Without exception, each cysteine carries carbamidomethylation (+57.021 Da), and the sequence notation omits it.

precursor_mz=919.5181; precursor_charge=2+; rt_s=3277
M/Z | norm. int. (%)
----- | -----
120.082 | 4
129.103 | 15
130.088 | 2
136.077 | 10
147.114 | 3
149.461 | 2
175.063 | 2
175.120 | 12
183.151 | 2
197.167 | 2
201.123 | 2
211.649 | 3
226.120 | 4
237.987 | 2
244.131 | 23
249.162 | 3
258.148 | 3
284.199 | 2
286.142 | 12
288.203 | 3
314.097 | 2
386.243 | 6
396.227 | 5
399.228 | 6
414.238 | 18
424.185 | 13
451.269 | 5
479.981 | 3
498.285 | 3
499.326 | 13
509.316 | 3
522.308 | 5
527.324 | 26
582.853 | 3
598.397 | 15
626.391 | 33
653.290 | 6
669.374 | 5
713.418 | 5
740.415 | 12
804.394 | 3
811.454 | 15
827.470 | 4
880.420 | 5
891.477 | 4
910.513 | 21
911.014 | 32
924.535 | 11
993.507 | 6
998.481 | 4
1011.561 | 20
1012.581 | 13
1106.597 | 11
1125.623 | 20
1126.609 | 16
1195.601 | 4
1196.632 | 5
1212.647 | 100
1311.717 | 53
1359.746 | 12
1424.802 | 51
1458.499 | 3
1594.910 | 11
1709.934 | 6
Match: KDGILVSNSLAAFAYIR 99%
Modifications: none
Monoisotopic mass: 1837.0098 Da
Share of listed intensity explained: 79%
Cleavages seen: 15 of 16
Protein match: Protein eva-1 homolog C (EVA1C, P58658)
Protein positions: 300-316
Neutral mass: 1837.022 Da
Marked peaks:
y1: 175.120
y2: 288.203
y3: 451.269
y4: 522.308
y5: 669.374
y6: 740.415
y7: 811.454
y8: 924.535
y9: 1011.561
y10: 1125.623
y11: 1212.647
y12: 1311.717
y13: 1424.802
y15: 1594.910
y16: 1709.934
b2: 244.131
b4: 414.238
b5: 527.324
b6: 626.391
b7: 713.418
b8: 827.470
b2-H2O: 226.120
b4-H2O: 396.227
b5-H2O: 509.316
a4: 386.243
a5: 499.326
a6: 598.397
parent-H2O²⁺: 910.513
parent-NH3²⁺: 911.014
internal SL: 201.123
internal GIL: 284.199
internal DGI: 286.142
internal DGIL: 399.228
Imm-F: 120.082
Imm-Y: 136.077

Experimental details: The biological material was derived from Homo sapiens. Proteolytic enzyme: trypsin. Precursor fragmentation: HCD.